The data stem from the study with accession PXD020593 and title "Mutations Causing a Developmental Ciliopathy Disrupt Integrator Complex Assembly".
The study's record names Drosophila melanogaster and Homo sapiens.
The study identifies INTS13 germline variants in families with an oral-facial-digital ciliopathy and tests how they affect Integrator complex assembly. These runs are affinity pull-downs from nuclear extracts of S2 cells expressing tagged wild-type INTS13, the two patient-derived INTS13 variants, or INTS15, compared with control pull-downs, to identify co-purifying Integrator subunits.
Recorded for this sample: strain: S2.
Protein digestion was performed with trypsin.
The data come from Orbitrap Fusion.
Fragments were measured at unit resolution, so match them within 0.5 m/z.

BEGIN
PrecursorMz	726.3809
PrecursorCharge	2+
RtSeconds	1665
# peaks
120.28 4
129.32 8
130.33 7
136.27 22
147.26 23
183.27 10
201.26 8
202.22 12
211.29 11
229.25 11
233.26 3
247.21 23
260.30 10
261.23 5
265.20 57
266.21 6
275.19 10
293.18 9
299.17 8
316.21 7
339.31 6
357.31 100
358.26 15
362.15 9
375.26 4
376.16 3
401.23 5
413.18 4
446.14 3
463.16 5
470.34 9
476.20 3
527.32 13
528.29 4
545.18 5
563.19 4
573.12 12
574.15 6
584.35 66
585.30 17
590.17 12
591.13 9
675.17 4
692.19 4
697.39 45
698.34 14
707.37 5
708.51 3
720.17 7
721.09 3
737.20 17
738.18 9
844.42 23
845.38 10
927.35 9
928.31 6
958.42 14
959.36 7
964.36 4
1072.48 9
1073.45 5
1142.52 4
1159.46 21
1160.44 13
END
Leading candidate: EYSNNFLGGLPLK, secure
Monoisotopic mass: 1450.7456 Da
Precursor mass error: +1.1 ppm
Explained intensity: 72%
Source protein: Integrator complex subunit 2 (IntS2, Q9VX31)
Species: Drosophila melanogaster
Residues whose order the peaks leave open: E1-Y2
Fragment assignments: {"136.27": "immonium Y", "147.26": "y1", "260.30": "y2", "265.20": "a2", "275.19": "b2-H2O", "293.18": "b2", "339.31": "y3-H2O", "357.31": "y3", "358.26": "y3 M+1", "362.15": "b3-H2O", "470.34": "y4", "476.20": "b4-H2O", "527.32": "y5", "528.29": "y5 M+1", "584.35": "y6", "585.30": "y6 M+1", "590.17": "b5-H2O", "697.39": "y7", "698.34": "y7 M+1", "737.20": "b6-H2O", "738.18": "b6-H2O M+1", "844.42": "y8", "845.38": "y8 M+1", "958.42": "y9", "959.36": "y9 M+1", "964.36": "b9-H2O", "1072.48": "y10", "1073.45": "y10 M+1", "1142.52": "y11-NH3", "1159.46": "y11", "1160.44": "y11 M+1"}